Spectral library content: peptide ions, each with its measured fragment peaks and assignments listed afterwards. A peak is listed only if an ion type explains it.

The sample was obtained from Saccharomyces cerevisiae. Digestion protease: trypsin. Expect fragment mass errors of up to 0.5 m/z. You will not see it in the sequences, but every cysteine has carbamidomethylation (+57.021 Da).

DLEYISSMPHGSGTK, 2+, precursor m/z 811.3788
229.2	9	b2
340.2	6	b3-H2O
358.2	54	b3
449.3	14	y5
493.3	8	a4
503.3	6	b4-H2O
521.3	42	b4
632.8	6	y12++
634.3	7	b5
683.4	100	y7
697.4	7	y13++
901.5	13	y9
988.5	21	y10
Confidence: confident

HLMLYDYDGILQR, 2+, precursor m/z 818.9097
251.2	88	b2
364.2	93	b3-H2O
382.2	49	b3
416.3	30	y3
495.3	100	b4
586.4	33	y5
658.4	57	b5
701.4	29	y6
773.4	21	b6
809.9	27	parent-H2O++
864.5	23	y7
979.5	21	y8
1142.6	17	y9
1255.7	29	y10
1256.7	17	y10 isotope
Confidence: confident